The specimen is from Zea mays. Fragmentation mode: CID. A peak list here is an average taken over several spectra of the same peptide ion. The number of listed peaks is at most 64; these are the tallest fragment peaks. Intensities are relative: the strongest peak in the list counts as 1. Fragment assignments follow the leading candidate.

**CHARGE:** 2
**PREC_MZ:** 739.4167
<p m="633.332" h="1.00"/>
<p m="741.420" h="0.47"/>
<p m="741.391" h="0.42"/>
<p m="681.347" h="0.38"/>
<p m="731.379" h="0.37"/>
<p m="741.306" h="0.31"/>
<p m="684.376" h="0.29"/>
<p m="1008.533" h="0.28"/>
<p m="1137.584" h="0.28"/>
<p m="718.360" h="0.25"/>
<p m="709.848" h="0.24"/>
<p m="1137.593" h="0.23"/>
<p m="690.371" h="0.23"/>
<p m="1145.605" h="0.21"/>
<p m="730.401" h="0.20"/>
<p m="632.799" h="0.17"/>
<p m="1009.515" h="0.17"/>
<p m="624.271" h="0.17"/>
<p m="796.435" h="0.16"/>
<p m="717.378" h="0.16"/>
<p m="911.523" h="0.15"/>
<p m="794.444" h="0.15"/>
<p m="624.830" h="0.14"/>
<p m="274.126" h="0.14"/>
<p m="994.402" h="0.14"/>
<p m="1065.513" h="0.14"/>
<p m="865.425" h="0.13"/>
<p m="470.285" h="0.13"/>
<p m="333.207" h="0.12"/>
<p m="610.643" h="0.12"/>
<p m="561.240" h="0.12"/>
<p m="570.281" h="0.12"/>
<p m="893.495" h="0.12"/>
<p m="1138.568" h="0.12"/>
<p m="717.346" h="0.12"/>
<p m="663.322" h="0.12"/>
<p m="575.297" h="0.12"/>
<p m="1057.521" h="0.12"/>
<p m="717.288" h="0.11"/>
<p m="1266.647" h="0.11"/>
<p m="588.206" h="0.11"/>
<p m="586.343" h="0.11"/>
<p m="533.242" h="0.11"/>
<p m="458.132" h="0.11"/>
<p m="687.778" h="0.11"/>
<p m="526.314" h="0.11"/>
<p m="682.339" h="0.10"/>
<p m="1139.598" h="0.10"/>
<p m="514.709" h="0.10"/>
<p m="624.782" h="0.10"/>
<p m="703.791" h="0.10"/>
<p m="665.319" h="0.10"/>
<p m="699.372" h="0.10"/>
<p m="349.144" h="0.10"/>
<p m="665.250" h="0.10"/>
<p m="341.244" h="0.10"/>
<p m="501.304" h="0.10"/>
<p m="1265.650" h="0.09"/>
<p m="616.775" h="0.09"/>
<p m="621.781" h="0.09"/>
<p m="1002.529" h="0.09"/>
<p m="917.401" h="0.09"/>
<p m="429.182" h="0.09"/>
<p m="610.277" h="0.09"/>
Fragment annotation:
333.207,y3+ +VSK
681.347,y6+ +NYA
794.444,y7+ +L
893.495,y8+ +V
1008.533,y9+ +D
1137.584,y10+ +E
1265.650,y11+ +K
633.332,y11++
341.244,b3+ +VLK
470.285,b4+ +E
684.376,b6+ +DV
911.523,b8+ +LN
1145.605,b10+ +YA
663.322,y6-H2O+
624.830,y11-NH3++
1057.521,b9-NH3+
730.401,precursor-H2O++
349.144,int(NYA)
682.339,y6+ isotope
1138.568,y10+ isotope
1266.647,y11+ isotope
Best match: VLKEDVLNYAVSK (99%)
Chemical formula: C67H112N16O21
Monoisotopic mass: 1476.8188 Da
Matched intensity: 40%
Bond coverage: 8 of 12
Residues the ladder does not order: V1-L2, Y9-A10, V11-K13